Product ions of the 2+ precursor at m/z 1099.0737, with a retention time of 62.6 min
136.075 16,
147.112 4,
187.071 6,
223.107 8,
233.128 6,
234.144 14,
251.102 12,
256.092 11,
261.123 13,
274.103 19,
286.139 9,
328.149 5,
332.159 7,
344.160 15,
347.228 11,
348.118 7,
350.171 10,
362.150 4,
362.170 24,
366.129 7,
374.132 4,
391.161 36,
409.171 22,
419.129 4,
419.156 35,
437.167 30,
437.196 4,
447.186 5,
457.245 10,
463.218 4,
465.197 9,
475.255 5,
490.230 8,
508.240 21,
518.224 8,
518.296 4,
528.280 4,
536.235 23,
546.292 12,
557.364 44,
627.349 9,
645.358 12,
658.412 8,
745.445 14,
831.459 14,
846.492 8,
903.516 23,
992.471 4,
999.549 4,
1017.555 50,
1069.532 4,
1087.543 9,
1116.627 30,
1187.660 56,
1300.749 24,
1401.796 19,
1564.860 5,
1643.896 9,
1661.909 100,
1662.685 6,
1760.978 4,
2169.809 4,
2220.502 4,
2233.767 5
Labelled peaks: 147.112 -> y1; 234.144 -> y2; 347.228 -> y3; 557.364 -> y5; 658.412 -> y6; 745.445 -> y7; 846.492 -> y8; 903.516 -> y9; 1017.555 -> y10; 1116.627 -> y11; 1187.660 -> y12; 1300.749 -> y13; 1401.796 -> y14; 1564.860 -> y15; 1661.909 -> y16; 831.459 -> y16^2; 1760.978 -> y17; 187.071 -> b2; 274.103 -> b3; 437.167 -> b4; 536.235 -> b5; 999.549 -> y10-H2O; 1643.896 -> y16-H2O; 256.092 -> b3-H2O; 419.156 -> b4-H2O; 518.224 -> b5-H2O; 992.471 -> b9-H2O; 409.171 -> a4; 508.240 -> a5; 223.107 -> SY-CO internal; 233.128 -> PY-CO internal; 251.102 -> SY internal; 261.123 -> PY internal; 286.139 -> STP internal; 332.159 -> SYV-H2O internal; 344.160 -> PYT-H2O internal; 348.118 -> DSY-H2O internal; 350.171 -> SYV internal; 362.170 -> PYT internal; 366.129 -> DSY internal; 465.197 -> DSYV internal; 475.255 -> PYTI internal; 546.292 -> PYTIA internal; 645.358 -> PYTIAV internal; 136.075 -> Y immonium
Call: ADSYVPYTIAVNGTSTPILSK 0.99
Modifications: none | Formula: C99H157N23O33 | Calculated monoisotopic mass: 2196.1314 Da | Bond coverage: 18 of 20 | Precursor neutral mass: 2196.133 Da | Order taken from the database: A1-D2, P17-I18

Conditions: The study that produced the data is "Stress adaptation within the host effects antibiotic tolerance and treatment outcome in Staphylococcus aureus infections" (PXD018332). The sample was taken from Staphylococcus aureus. Insoluble protein fraction digested with trypsin by microwave-assisted digestion (60°C, 30 min), dried, dissolved in 0.1% formic acid; nanoAcquity UPLC coupled to Q Exactive, HCD fragmentation. The sample: extract: insoluble protein fraction, trypsin digest. Proteins were cut into peptides with trypsin. Mass spectrometer used: Q Exactive.